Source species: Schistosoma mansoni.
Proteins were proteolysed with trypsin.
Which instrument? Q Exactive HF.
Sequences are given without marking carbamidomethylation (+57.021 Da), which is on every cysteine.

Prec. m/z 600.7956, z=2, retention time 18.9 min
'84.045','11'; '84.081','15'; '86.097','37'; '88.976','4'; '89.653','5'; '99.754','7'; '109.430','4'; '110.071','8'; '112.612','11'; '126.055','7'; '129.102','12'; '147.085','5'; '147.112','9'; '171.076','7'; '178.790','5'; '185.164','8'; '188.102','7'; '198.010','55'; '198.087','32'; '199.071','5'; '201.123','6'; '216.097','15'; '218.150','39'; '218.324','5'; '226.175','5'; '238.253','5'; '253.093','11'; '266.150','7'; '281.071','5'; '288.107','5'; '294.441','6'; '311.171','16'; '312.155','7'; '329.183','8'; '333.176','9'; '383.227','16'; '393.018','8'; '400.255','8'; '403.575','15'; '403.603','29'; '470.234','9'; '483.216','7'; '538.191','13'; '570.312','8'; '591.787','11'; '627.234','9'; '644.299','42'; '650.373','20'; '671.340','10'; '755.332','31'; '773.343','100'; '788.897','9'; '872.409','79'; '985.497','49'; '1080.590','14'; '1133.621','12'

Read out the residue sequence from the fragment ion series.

From precursor m/z 600.7956 and charge 2+, the neutral mass comes to 1199.577 Da.

y series | from C-terminus | start H2O + H+ (19.018):
y1 147.112: +128.094 = K
y2 218.150: +71.038 = A
y3 333.176: +115.026 = D
y4 470.234: +137.058 = H
y6 644.299: +174.065 = a mass that would fit S + S
y7 773.343: +129.044 = E
y8 872.409: +99.066 = V
y9 985.497: +113.088 = L/I
End of the y ladder to MH+: 215.09 = a gap that could be N + T, or Q + S

b series from the N-terminal end, starting value H+ (1.007):
b2 216.097: +215.090 = a gap that could be N + T, or Q + S
b3 329.183: +113.086 = L/I

Together the steps give [gap 215.090]LVE[gap 174.065]HDAK, with each open stretch written as its mass. Any L could be I.

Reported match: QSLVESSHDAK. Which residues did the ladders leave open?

215.090 = QS (calculated 215.091)
174.065 = SS (calculated 174.064)
Total: 1199.578 Da calculated, 1199.577 Da from the precursor.

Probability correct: 99%
Identified fragments: 84.045 -> imm(E-H2O), 84.081 -> imm(K-NH3), 86.097 -> imm(L/I), 110.071 -> imm(H), 129.102 -> y1-H2O, 147.112 -> y1, 188.102 -> a2, 198.087 -> b2-H2O, 199.071 -> b2-NH3, 201.123 -> y2-NH3, 216.097 -> b2, 218.150 -> y2, 253.093 -> internal-HD, 311.171 -> b3-H2O, 312.155 -> b3-NH3, 329.183 -> b3, 333.176 -> y3, 470.234 -> y4, 483.216 -> b9-H2O++, 591.787 -> parent-H2O++, 644.299 -> y6, 755.332 -> y7-H2O, 773.343 -> y7, 872.409 -> y8, 985.497 -> y9